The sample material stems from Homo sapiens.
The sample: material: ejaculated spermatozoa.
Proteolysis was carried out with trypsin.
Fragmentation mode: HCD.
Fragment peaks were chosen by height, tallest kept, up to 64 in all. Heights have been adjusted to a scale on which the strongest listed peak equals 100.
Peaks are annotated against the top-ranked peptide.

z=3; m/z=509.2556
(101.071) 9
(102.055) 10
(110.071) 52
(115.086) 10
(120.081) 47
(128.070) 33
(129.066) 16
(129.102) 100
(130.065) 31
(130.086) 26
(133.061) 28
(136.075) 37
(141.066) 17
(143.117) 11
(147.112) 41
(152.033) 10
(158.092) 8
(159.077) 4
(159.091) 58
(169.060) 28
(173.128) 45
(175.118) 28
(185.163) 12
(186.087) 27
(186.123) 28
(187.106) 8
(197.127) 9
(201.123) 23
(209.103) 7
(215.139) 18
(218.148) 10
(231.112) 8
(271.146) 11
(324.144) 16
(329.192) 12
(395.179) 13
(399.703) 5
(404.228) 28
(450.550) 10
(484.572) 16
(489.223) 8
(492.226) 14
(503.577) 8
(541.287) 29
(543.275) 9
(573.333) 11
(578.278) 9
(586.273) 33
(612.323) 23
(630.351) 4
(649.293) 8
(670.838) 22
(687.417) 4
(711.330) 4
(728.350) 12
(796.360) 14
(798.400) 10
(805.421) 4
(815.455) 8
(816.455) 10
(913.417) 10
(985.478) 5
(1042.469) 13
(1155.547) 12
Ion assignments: y1 +K (147.112); y2 +A (218.148); y3 +W (404.228); y4 +H (541.287); y4++ (271.146); y5 +A (612.323); y6 +W (798.400); y6++ (399.703); y7 +D (913.417); y8 +E (1042.469); y9 +L (1155.547); y9++ (578.278); y11++ +GK (670.838); b2 +GQ (186.087); b7 (728.350); b9 +WA (985.478); y1-H2O (129.102); y1-NH3 (130.086); y2-NH3 (201.123); b2-NH3 (169.060); b7-NH3 (711.330); a2 (158.092); precursor-NH3+++ (503.577); internal WAH (395.179); immonium Q (101.071); immonium E (102.055); immonium H (110.071); immonium W (159.091)
Top candidate: GQGKLEDWAHWAK (prob. 99%)
Modifications: none | Formula: C70H100N20O19 | Monoisotopic mass: 1524.7474 Da | Error: -1.6 ppm | Explained intensity: 51% | Order not shown by the fragments: G1-Q2, G3-K4